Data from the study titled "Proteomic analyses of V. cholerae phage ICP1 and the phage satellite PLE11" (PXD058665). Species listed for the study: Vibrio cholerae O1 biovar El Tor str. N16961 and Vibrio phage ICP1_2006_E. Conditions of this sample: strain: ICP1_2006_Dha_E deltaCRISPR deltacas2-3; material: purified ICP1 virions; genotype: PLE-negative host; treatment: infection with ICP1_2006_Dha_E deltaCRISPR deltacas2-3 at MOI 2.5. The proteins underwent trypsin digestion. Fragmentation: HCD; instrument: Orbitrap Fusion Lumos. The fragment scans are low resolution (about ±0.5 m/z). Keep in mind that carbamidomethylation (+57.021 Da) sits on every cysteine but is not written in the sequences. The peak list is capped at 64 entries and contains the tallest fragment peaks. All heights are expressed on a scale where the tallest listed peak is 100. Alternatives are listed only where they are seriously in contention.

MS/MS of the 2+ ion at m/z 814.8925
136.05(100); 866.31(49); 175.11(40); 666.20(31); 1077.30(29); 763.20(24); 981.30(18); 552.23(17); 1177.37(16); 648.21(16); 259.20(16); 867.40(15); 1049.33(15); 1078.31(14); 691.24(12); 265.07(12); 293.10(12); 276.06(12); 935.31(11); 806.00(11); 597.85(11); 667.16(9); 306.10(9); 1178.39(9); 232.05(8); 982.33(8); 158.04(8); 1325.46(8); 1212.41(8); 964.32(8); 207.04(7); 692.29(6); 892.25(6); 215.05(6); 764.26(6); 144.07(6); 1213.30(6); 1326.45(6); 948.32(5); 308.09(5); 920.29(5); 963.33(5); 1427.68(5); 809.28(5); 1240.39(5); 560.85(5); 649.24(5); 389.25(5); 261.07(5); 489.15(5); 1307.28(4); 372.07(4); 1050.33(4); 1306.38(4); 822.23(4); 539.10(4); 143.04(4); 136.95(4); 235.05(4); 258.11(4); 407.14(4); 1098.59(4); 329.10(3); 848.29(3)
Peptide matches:
  AAYEGRDGGAEYLTR	99%
Modified residues: none
Molecular formula: C69H105N21O25
Calculated monoisotopic mass: 1627.7590 Da
Matched intensity: 66%
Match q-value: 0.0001
Protein match: Putative major head protein (ORF122, F1D1E5)
Location: 224-238
Residues the ladder does not order: G5-R6, G9-A10
Peak assignments: 136.05 [Y immonium], 143.04 [b2], 158.04 [y1-NH3], 175.11 [y1], 258.11 [y2-H2O], 276.06 [y2], 306.10 [b3], 372.07 [y3-NH3], 389.25 [y3], 407.14 [a4], 539.10 [b11++], 552.23 [y4], 597.85 [y11++], 648.21 [b6], 649.24 [b6 M+1], 763.20 [b7], 764.26 [b7 M+1], 806.00 [precursor-H2O++], 809.28 [y7], 848.29 [y8-H2O], 866.31 [y8], 867.40 [y8 M+1], 920.29 [a10], 948.32 [b10], 963.33 [y9-H2O], 964.32 [y9-NH3], 981.30 [y9], 982.33 [y9 M+1], 1049.33 [a11], 1077.30 [b11], 1078.31 [b11 M+1], 1212.41 [a12], 1240.39 [b12]